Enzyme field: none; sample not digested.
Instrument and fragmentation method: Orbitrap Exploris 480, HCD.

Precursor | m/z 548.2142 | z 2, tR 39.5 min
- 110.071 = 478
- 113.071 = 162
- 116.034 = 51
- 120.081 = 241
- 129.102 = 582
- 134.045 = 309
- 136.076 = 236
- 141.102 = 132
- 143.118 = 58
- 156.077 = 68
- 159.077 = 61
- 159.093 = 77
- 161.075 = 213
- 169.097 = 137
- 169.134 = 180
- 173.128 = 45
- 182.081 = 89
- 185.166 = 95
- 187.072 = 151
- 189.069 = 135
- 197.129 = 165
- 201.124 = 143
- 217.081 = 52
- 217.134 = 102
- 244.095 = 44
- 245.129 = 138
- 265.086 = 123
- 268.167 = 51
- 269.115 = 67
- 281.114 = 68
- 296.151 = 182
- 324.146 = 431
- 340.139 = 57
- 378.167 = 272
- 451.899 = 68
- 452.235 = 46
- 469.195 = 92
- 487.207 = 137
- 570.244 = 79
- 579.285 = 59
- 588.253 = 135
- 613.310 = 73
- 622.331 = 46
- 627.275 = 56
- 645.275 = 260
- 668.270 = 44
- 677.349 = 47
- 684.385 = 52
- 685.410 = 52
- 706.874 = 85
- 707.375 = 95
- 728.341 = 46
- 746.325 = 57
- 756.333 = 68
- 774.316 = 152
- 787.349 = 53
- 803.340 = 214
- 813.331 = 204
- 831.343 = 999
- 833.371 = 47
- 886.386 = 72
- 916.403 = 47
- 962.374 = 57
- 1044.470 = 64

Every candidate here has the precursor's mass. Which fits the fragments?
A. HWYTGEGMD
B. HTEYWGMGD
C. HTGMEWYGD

The peptide is HWYTGEGMD (A). How many b and y ions does each candidate match? 9 for A, 3 for B and 2 for C.

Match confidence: very strong
Peak assignments: Imm-H = 110.071; y1-H2O = 116.034; y1 = 134.045; Imm-Y = 136.076; int. TG = 159.077; Imm-W = 159.093; int. GM-CO = 161.075; int. GE = 187.072; int. GM = 189.069; y2 = 265.086; a2 = 296.151; b2 = 324.146; b3-H2O = 469.195; b3 = 487.207; b4-H2O = 570.244; b4 = 588.253; b5-H2O = 627.275; b5 = 645.275; a6 = 746.325; b6 = 774.316; a7 = 803.340; b7-H2O = 813.331; b7 = 831.343; b8 = 962.374